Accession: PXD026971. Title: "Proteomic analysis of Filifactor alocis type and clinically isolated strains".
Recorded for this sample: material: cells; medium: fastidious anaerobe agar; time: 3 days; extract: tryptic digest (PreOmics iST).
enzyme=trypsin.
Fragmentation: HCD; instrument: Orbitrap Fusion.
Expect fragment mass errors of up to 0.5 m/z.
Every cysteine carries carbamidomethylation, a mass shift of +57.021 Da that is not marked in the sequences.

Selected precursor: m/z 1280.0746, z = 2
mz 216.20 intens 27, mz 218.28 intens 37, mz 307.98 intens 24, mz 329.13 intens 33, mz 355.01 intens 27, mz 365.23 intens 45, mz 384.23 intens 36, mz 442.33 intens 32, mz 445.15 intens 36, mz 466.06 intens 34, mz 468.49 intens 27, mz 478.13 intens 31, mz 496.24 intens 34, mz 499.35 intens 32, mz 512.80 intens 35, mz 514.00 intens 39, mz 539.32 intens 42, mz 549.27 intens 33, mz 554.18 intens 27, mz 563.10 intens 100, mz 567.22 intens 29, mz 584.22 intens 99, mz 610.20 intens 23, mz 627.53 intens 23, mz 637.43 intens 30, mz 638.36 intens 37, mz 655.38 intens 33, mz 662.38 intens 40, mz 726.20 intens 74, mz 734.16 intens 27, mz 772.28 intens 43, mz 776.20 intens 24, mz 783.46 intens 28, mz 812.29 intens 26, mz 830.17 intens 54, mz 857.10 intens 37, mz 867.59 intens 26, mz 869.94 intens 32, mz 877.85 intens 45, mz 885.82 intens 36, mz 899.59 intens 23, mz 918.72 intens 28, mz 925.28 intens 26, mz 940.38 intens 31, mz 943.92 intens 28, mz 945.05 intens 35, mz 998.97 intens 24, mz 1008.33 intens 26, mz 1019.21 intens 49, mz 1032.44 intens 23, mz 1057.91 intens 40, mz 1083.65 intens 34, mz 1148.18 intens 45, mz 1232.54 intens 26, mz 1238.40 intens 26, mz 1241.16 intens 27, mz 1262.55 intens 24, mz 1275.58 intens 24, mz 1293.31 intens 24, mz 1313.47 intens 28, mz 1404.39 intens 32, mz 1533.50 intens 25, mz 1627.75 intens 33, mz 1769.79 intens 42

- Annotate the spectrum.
  218.28 = y2, 365.23 = y3, 466.06 = y4, 563.10 = y5, 1275.58 = y10, 1404.39 = y11, 1533.50 = y12, 216.20 = b2, 329.13 = b3, 442.33 = b4, 584.22 = b6, 655.38 = b7, 783.46 = b9, 943.92 = y16-H2O++, 496.24 = b5-NH3, 567.22 = b6-NH3, 637.43 = b7-H2O, 1008.33 = b11-H2O, 726.20 = y6 or b8

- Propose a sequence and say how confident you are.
  TNLLAAAAGENEEWTDM(ox)YPTM(ox)AK
Reliability: 95%

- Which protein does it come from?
  Rubredoxin (HMPREF0389_01209, D6GSX2), residues 78 to 100.

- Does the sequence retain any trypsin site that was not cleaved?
  Zero.